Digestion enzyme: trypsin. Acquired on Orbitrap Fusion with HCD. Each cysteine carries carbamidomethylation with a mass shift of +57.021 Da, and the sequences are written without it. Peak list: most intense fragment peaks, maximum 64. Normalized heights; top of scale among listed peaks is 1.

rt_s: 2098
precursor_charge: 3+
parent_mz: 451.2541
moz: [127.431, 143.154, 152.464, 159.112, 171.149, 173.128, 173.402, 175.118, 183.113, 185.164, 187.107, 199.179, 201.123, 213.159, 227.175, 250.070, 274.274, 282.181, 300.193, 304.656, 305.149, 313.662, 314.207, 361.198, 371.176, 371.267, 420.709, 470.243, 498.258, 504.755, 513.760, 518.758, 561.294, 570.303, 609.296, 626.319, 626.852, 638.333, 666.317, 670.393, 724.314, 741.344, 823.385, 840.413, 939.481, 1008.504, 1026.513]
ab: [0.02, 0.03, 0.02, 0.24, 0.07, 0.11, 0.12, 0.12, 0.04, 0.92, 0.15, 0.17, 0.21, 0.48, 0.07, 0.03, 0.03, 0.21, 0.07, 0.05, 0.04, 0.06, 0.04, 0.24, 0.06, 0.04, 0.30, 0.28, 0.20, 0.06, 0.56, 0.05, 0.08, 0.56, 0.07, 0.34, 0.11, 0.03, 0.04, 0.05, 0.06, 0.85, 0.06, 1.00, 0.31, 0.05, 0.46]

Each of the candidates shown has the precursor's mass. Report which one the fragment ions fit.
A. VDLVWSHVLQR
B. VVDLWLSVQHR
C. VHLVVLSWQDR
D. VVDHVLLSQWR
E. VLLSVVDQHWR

E fits best. Matched b and y ions per candidate: 2 for A, 2 for B, 2 for C, 3 for D and 15 for E.

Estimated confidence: very high
Peak assignments: 840.413 y6; 185.164 a2; 741.344 y5; 513.760 y8²⁺; 570.303 y9²⁺; 213.159 b2; 1026.513 y8; 626.319 y4; 939.481 y7; 420.709 y6²⁺; 470.243 y7²⁺; 159.112 int(SV-CO); 361.198 y2; 282.181 int(LSV-H2O); 201.123 int(LS); 498.258 y3; 199.179 int(LL-CO); 187.107 int(SV); 175.118 y1; 173.128 int(LS-CO); 561.294 y9-H2O²⁺; 609.296 y4-NH3; 300.193 int(LSV); 227.175 int(LL); 823.385 y6-NH3; 371.176 y5²⁺; 313.662 y4²⁺; 724.314 y5-NH3; 504.755 y8-H2O²⁺; 1008.504 y8-H2O; 305.149 y4-NH3²⁺; 314.207 int(LLS); 183.113 int(LS-H2O)